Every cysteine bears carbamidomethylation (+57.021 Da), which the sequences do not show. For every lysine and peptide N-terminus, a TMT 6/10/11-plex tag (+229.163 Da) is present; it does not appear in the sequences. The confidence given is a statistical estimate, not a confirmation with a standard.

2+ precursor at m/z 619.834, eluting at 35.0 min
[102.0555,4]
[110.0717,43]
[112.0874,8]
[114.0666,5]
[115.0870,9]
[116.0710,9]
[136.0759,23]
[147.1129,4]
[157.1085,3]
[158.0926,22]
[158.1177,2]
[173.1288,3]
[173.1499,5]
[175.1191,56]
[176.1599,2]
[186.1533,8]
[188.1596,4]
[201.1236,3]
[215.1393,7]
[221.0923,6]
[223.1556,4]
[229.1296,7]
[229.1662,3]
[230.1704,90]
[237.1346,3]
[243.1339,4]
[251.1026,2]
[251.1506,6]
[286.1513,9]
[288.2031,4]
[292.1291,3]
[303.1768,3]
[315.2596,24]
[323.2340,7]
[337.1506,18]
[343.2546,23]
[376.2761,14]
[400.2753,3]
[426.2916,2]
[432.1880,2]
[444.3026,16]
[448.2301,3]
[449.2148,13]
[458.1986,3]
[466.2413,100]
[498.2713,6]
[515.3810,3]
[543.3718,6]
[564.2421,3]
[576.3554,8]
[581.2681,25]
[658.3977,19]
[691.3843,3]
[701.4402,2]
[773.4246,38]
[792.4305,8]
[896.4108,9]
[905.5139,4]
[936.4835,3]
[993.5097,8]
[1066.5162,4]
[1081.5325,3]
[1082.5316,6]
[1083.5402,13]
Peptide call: ITVDDYGAR
Estimated probability: 99%
Modified residues: only the fixed ones | Chemical formula: C51[13C]4H88N13[15N]O18 | Intensity explained: 70% | Taxon: Mus musculus | Neutral mass: 1237.653 Da | Order not fixed by the main ion series: none
Identified fragments: 112.0874 [immonium R-NH3]; 136.0759 [immonium Y]; 157.1085 [y1-H2O]; 158.0926 [y1-NH3]; 173.1288 [int(TV-CO)]; 175.1191 [y1]; 201.1236 [int(TV)]; 221.0923 [int(YG)]; 229.1296 [y2-NH3]; 230.1704 [whole tag]; 286.1513 [y3-NH3]; 292.1291 [int(YGA)]; 303.1768 [y3]; 315.2596 [a1]; 343.2546 [b1]; 426.2916 [b2-H2O]; 444.3026 [b2]; 448.2301 [y4-H2O]; 449.2148 [y4-NH3]; 466.2413 [y4]; 515.3810 [a3]; 543.3718 [b3]; 564.2421 [y5-NH3]; 581.2681 [y5]; 658.3977 [b4]; 773.4246 [b5]; 896.4108 [y8]; 936.4835 [b6]; 993.5097 [b7]

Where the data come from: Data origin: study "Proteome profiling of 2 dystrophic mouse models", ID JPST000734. Species sampled: Mus musculus. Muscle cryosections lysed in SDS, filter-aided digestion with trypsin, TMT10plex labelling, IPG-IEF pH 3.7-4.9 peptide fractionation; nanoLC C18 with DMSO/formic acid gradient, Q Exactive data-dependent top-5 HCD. Experimental condition: strain: C57BL/6 background; material: tibialis anterior muscle; health: mixed: healthy and Duchenne muscular dystrophy models; multiplexed genotypes: wild type, mdx, mdx52 (3 mice each); fraction: IEF fraction 24. Cleavage enzyme: trypsin. Instrument: Q Exactive (fragmentation by HCD).